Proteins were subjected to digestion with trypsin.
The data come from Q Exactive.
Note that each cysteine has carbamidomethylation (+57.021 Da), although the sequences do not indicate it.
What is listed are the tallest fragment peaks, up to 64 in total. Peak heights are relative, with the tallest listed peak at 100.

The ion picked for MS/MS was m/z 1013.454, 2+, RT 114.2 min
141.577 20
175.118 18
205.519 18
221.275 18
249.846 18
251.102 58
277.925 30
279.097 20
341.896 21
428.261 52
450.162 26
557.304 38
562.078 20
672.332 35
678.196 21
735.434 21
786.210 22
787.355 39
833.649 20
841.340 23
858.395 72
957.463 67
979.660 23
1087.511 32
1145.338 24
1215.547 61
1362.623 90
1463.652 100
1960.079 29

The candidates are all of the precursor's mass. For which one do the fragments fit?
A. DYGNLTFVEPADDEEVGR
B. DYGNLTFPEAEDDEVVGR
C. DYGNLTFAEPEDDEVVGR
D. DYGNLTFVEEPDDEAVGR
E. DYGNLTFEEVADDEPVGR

E, sequence DYGNLTFEEVADDEPVGR. The b and y ions that match come to 6 for A, 6 for B, 6 for C, 7 for D and 12 for E.

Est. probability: 99%
Peaks accounted for: 175.118 -> y1; 428.261 -> y4; 557.304 -> y5; 672.332 -> y6; 787.355 -> y7; 858.395 -> y8; 957.463 -> y9; 1215.547 -> y11; 1362.623 -> y12; 1463.652 -> y13; 279.097 -> b2; 450.162 -> b4; 251.102 -> a2